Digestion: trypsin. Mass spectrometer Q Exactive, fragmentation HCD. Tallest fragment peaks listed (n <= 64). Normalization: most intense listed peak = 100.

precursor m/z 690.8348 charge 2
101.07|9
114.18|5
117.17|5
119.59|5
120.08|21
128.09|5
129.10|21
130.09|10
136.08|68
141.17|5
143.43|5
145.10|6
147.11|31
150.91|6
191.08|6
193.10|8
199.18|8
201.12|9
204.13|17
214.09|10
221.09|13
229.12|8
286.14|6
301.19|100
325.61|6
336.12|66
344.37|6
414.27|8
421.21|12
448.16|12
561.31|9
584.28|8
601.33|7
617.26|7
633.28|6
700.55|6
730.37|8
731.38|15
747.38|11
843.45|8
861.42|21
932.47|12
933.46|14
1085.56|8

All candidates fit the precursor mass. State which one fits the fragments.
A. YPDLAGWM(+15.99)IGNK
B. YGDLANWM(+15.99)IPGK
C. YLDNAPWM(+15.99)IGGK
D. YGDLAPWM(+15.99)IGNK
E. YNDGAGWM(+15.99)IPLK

B = YGDLANWM(+15.99)IPGK.

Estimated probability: 99%
Peaks accounted for: y1-H2O+ at 129.10; y1-NH3+ at 130.09; imm(Y) at 136.08; y1+ at 147.11; a2+ at 193.10; int DL-CO at 201.12; y2+ at 204.13; b2+ at 221.09; int DL at 229.12; int GDL at 286.14; y3+ at 301.19; b3+ at 336.12; y4+ at 414.27; int NWM(+15.99) at 448.16; y5+ at 561.31; b6-NH3+ at 617.26; y6+ at 747.38; y8+ at 932.47; y8+ isotope at 933.46